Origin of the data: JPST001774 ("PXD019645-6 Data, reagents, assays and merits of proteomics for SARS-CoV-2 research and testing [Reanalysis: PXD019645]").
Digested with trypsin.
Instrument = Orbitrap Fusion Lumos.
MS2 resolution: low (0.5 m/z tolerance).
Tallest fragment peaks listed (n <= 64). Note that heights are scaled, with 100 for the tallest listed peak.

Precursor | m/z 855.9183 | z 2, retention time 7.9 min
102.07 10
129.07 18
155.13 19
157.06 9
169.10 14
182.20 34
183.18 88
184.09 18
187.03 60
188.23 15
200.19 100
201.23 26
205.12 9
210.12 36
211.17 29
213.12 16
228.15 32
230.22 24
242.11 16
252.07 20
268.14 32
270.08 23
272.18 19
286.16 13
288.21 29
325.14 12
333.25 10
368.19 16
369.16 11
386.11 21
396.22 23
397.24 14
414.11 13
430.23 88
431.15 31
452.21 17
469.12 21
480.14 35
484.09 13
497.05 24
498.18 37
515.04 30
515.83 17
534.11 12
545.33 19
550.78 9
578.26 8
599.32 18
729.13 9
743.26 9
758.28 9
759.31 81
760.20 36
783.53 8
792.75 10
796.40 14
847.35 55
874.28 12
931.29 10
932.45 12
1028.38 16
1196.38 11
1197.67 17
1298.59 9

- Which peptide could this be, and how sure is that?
  QVGETPAPGDTLDGTPR
Certainty: 0.99
Next best: n/a

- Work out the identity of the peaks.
  272.18 = y2 +PR; 430.23 = y4 +GT; 545.33 = y5 +D; 759.31 = y7 +TL; 874.28 = y8 +D; 931.29 = y9 +G; 1028.38 = y10 +P; 1196.38 = y12 +PA; 228.15 = b2 +QV; 414.11 = b4 +GE; 157.06 = y1-18; 210.12 = b2-18; 268.14 = b3-17; 396.22 = b4-18; 497.05 = b5-18; 498.18 = b5-17; 200.19 = a2; 386.11 = a4; 515.04 = b5 or y10^2; 847.35 = precursor-18^2; 431.15 = y4 isotope; 760.20 = y7 isotope